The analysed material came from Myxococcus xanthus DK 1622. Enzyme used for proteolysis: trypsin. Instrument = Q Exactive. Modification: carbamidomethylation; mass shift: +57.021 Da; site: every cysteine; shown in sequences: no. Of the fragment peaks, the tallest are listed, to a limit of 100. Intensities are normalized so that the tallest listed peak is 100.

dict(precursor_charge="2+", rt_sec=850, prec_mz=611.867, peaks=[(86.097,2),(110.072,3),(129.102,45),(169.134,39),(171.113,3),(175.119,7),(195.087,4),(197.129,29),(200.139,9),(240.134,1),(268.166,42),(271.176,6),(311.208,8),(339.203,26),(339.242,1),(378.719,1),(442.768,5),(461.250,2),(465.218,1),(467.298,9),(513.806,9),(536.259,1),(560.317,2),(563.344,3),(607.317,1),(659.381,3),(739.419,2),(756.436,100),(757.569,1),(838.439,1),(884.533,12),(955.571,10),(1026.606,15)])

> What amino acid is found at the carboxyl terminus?
R, arginine.

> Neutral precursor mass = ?
Result 1221.719 Da; calc: (m/z − 1.00728) × 2.

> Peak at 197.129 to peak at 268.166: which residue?
The residue mass of alanine (A) is 71.037, which matches the gap of 71.037.

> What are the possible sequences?
PVAAKPVVSQAR (very high, 99%)

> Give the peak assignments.
756.436 -> y7, 268.166 -> b3, 169.134 -> a2, 197.129 -> b2, 339.203 -> b4, 1026.606 -> y10, 884.533 -> y8, 955.571 -> y9, 513.806 -> y10^2+, 200.139 -> AK internal, 467.298 -> b5, 311.208 -> a4, 175.119 -> y1, 271.176 -> AAK internal, 442.768 -> y8^2+, 563.344 -> y11^2+, 659.381 -> y6, 171.113 -> VA internal, 560.317 -> y5, 461.250 -> y4, 378.719 -> y7^2+

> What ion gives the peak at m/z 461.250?
For m/z 461.250, the assignment is y4: the last 4 residues (SQAR), charge 1+.

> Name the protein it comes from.
Vegetative protein (MXAN_7355, Q1CVW0), residues 89 to 100.

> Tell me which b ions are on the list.
b2, b3, b4 and b5.